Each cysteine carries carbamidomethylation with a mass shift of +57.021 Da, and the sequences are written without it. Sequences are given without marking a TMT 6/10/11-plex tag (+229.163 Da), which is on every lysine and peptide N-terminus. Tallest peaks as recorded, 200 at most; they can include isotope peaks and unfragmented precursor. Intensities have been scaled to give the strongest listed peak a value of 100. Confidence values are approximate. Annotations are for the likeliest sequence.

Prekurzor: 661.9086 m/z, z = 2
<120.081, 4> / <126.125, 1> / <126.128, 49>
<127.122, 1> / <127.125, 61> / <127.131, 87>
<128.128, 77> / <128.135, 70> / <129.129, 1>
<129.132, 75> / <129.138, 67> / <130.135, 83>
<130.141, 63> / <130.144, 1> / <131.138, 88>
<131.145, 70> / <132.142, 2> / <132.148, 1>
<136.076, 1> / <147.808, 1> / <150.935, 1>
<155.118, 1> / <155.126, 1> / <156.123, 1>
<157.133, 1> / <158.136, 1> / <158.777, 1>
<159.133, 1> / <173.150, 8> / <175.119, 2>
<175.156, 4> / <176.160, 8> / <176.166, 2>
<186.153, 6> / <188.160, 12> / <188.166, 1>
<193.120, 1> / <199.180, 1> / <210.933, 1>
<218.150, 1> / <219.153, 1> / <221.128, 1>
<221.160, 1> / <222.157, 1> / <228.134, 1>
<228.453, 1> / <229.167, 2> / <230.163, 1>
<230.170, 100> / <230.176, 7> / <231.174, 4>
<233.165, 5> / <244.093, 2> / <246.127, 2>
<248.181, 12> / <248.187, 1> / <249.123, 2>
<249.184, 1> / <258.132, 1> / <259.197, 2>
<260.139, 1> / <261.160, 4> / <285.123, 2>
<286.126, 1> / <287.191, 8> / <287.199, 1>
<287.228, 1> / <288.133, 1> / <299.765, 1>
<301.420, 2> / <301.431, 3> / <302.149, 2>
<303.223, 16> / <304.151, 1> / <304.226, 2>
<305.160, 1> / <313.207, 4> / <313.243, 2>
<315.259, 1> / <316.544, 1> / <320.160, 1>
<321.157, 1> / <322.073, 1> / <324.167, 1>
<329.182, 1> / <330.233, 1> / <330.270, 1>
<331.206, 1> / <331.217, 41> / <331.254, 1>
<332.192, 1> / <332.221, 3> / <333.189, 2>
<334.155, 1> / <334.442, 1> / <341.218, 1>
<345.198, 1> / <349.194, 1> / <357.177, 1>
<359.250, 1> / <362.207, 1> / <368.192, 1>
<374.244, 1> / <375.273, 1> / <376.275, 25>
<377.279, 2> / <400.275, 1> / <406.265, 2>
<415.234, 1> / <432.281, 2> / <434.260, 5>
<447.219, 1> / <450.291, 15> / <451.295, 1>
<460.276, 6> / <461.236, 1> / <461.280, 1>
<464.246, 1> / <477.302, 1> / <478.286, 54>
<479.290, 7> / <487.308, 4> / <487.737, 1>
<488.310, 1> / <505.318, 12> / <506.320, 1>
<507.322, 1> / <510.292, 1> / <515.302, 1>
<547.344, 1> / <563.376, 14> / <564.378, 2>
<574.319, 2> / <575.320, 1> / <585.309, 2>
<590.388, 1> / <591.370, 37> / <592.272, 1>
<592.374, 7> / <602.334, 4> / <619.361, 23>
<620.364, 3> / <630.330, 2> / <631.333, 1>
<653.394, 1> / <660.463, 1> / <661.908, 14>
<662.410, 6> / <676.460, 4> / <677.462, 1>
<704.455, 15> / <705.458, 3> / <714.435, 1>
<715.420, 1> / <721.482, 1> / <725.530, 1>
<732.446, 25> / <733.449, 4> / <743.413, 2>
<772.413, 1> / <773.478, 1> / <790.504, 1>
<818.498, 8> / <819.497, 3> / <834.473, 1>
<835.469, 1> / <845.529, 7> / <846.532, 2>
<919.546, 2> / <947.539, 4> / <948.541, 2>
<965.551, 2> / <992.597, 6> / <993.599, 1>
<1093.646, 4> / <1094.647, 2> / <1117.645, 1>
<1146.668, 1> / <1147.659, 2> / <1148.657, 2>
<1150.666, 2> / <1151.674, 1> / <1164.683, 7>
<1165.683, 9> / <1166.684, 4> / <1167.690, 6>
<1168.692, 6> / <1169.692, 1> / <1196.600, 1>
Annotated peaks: y1 +K at 376.275, y2 +E at 505.318, y3 +N at 619.361, y4 +L at 732.446, y5 +I at 845.529, y6 +F at 992.597, b1 +T at 331.217, b2 +F at 478.286, b3 +I at 591.370, b4 +L at 704.455, b5 +N at 818.498, b6 +E at 947.539, y1-17 at 359.250, y2-18 at 487.308, y3-17 at 602.334, y4-18 at 714.435, y4-17 at 715.420, b2-18 at 460.276, a1 at 303.223, a2 at 450.291, a3 at 563.376, a4 at 676.460, a5 at 790.504, a6 at 919.546, precursor-17^2 at 653.394, precursor^2 at 661.908, int LN at 228.134, int FI-28 at 233.165, int NE at 244.093, int FI at 261.160, int ILN at 341.218, int LNE at 357.177, int FIL at 374.244, Imm-F at 120.081, cleaved tag at 230.170, reporter at 126.125, reporter at 126.128, reporter at 127.122, reporter at 127.125, reporter at 127.131, reporter at 128.128, reporter at 128.135, reporter at 129.129, reporter at 129.132, reporter at 129.138, reporter at 130.135, reporter at 130.141, reporter at 130.144, reporter at 131.138, reporter at 131.145, reporter 13C at 132.142, reporter 13C at 132.148, cleaved tag 13C at 231.174, a1 13C at 304.226, b1 13C at 332.221, y1 13C at 377.279, a2 13C at 451.295, b2-18 13C at 461.280, b2 13C at 479.290, y2-18 13C at 488.310, y2 13C at 506.320, y2 13C2 at 507.322, a3 13C at 564.378, b3 13C at 592.374, y3 13C at 620.364, precursor^2 13C at 662.410, a4 13C at 677.462, b4 13C at 705.458, y4 13C at 733.449, b5 13C at 819.497, y5 13C at 846.532, b6 13C at 948.541, y6 13C at 993.599
Candidates: {"TFILNEK": 0.99}
PTMs: only the fixed ones
Formula: C56[13C]8H105N11[15N]2O16
Monoisotopic mass: 1321.8011 Da
Cleavages seen: 6 of 6
Protein's organism: Mus musculus

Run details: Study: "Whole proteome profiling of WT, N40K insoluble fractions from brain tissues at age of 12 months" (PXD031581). The sample was prepared from Mus musculus. Experimental condition: run type: fraction series; material: hippocampus; time: 12 months of age; extract: RIPA-insoluble fraction (8 M urea, 2% SDS); tmt mix: wild type and N40K transgenic; fraction: 25. The peptides come from proteins digested with trypsin. MS instrument: Q Exactive HF | fragmentation: HCD.